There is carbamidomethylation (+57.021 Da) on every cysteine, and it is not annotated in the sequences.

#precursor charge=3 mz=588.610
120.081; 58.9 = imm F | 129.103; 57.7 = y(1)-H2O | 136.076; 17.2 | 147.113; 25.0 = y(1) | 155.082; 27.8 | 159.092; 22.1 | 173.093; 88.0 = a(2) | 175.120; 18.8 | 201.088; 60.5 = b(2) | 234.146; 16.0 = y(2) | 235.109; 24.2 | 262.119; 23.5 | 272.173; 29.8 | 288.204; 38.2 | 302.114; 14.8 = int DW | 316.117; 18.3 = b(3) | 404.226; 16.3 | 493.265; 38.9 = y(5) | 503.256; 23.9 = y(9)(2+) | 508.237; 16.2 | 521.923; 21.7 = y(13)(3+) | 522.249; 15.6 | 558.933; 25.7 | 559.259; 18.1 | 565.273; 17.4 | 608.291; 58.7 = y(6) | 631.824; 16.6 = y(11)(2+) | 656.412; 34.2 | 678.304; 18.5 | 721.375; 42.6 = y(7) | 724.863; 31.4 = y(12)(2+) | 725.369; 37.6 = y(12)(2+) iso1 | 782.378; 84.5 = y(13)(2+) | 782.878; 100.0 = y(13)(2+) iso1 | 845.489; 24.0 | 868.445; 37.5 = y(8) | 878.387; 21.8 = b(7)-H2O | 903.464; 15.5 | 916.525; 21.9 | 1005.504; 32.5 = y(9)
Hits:
1. AQ[Deamidated]DWEKHFLDASTSK (prob. 0.90)
Share of listed intensity explained: 68%
Bonds covered: 10 of 14
From protein: Calreticulin-3 (CALR3, Q96L12)
Residues: 225-239

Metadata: Biological source: Homo sapiens. Proteolysis: trypsin. Method used for fragmentation: HCD.